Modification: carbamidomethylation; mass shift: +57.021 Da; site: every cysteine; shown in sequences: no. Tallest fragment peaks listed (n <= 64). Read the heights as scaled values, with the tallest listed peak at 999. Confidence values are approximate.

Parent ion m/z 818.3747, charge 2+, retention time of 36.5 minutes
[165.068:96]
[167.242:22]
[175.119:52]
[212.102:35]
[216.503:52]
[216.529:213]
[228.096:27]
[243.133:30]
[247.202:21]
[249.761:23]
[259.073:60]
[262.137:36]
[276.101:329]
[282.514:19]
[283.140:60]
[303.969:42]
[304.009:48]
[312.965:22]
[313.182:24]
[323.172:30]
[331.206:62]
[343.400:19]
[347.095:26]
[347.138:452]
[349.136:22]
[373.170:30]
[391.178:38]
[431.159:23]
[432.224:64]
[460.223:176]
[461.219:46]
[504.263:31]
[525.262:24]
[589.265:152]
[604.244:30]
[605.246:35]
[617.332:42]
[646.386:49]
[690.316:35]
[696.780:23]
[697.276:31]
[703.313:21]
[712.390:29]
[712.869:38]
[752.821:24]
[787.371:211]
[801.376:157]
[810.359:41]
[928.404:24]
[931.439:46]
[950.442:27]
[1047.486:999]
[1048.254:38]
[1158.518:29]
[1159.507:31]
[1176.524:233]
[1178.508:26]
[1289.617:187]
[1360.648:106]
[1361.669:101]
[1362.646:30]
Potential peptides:
* M(ox)QALEPYPANENSR - 0.99
PTMs: oxidation on M1
Formula: C68H106N20O25S
Explained intensity: 63%
Cleavages seen: 8 of 13
Protein match: mRNA cap guanine-N(7) methyltransferase (RNMT, A6H761)
Precursor neutral mass: 1634.735 Da
Explained peaks:
* 175.119 = y1
* 212.102 = b2-CH4SO
* 243.133 = internal LE
* 259.073 = b2-NH3
* 276.101 = b2
* 283.140 = b3-CH4SO
* 347.138 = b3
* 460.223 = b4
* 589.265 = b5
* 690.316 = y6
* 787.371 = y7
* 950.442 = y8
* 1047.486 = y9
* 1158.518 = y10-H2O
* 1159.507 = y10-NH3
* 1176.524 = y10
* 1289.617 = y11
* 1360.648 = y12

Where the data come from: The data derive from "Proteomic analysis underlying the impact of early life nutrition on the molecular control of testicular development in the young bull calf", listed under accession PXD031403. Species of origin: Bos taurus. Conditions of this sample: material: testes parenchyma. Proteins were subjected to digestion with trypsin. Instrument: Q Exactive (fragmentation by HCD).